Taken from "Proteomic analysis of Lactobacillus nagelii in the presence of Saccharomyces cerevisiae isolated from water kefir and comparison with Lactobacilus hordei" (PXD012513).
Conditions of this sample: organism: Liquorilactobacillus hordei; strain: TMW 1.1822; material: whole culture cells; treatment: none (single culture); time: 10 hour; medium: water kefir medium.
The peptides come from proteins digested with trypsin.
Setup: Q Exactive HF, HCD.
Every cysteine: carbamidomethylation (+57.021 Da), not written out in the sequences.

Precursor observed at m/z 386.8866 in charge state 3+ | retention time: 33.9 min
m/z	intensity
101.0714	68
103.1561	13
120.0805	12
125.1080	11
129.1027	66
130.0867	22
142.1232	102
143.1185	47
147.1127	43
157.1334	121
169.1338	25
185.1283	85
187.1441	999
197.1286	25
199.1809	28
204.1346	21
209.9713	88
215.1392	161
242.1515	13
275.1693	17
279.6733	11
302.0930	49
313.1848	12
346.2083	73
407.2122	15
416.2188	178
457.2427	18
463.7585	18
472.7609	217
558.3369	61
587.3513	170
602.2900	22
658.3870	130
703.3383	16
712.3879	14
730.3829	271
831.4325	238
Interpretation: TILTGDRPTGK [99%]
Explained intensity: 67% | Bond coverage: 6 of 10 | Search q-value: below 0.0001 | Measured neutral mass: 1157.638 Da
Peak annotations: 147.1127 y1, 204.1346 y2, 558.3369 y5, 279.6733 y5(2+), 730.3829 y7, 831.4325 y8, 416.2188 y8(2+), 472.7609 y9(2+), 215.1392 b2, 129.1027 y1-H2O, 130.0867 y1-NH3, 407.2122 y8-H2O(2+), 463.7585 y9-H2O(2+), 197.1286 b2-H2O, 187.1441 a2